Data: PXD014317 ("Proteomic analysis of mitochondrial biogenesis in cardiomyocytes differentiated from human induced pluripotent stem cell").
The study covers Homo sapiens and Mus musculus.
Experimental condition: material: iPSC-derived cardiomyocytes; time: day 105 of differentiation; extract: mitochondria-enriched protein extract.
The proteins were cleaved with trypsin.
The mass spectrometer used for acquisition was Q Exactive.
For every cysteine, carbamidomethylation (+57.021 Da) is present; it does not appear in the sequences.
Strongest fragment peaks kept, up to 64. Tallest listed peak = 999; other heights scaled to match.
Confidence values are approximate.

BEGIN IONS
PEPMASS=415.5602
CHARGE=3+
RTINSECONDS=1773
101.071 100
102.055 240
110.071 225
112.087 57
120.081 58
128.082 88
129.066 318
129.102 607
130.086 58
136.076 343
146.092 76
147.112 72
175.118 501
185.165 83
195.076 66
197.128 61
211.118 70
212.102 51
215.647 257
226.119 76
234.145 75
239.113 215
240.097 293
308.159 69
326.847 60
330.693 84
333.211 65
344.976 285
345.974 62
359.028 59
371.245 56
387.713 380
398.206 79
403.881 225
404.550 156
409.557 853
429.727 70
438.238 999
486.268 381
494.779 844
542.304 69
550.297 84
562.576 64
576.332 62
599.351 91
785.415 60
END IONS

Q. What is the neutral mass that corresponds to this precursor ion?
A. Taking the proton mass 1.00728 off the m/z and then multiplying by 3 gives 1243.659 Da.

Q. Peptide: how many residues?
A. 10 residues long.

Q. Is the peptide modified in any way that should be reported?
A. No, none.

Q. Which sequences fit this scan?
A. QQLTNTEVRR
Posterior probability: 99%

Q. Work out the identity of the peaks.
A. a1 = 101.071, immonium E = 102.055, immonium R-NH3 = 112.087, y1 = 175.118, y3++ = 215.647, b2-H2O = 239.113, b2-NH3 = 240.097, y5++ = 330.693, y6++ = 387.713, precursor-H2O+++ = 409.557, y7-NH3++ = 429.727, y7++ = 438.238, y8-NH3++ = 486.268, y8++ = 494.779, y4-NH3 = 542.304, y9-NH3++ = 550.297

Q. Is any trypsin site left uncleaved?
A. 1, located after R9.

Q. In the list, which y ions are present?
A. y1, y3, y5, y6, y7 and y8.